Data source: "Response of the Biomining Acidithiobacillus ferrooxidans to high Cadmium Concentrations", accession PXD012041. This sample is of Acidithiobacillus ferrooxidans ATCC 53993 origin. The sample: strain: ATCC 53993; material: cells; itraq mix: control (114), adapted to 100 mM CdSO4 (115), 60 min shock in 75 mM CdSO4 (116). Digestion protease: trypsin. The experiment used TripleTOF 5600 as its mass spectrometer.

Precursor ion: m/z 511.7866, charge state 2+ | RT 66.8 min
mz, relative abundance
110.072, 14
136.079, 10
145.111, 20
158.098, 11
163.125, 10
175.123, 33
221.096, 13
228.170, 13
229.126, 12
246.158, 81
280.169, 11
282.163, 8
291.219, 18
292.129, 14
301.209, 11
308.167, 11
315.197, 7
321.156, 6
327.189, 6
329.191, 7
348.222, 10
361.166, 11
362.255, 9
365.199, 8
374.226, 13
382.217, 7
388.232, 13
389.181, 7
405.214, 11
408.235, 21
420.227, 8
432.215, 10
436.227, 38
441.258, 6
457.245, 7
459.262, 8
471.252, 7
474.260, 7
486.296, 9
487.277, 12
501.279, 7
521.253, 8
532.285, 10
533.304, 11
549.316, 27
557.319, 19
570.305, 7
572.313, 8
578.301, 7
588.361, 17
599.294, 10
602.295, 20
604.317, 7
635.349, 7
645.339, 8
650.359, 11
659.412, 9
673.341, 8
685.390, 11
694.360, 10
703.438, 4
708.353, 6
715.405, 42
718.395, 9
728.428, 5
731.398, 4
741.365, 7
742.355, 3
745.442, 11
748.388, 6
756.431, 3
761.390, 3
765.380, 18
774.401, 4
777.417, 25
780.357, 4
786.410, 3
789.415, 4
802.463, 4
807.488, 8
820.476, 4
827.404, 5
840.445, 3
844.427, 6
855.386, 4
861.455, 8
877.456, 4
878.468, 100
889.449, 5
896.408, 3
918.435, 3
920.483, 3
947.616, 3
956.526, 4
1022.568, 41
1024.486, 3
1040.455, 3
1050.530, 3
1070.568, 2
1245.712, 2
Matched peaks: 246.158 is y2+ +AR; 474.260 is y4+ +LD; 715.405 is y7+ +GAL; 308.167 is b1+ +[iTRAQ4plex]-Y; 365.199 is b2+ +G; 436.227 is b3+ +A; 549.316 is b4+ +L; 777.417 is b6+ +LD; 229.126 is y2-NH3+; 457.245 is y4-NH3+; 408.235 is a3+; 1022.568 is parent+
Sequence: [iTRAQ4plex]-YGALLDAR (fairly confident)
Formula: C43[13C]3H75N12[15N]O13; Theoretical neutral mass: 1021.5678 Da; Explained intensity: 28%; Order taken from the database: L5-D6, A7-R8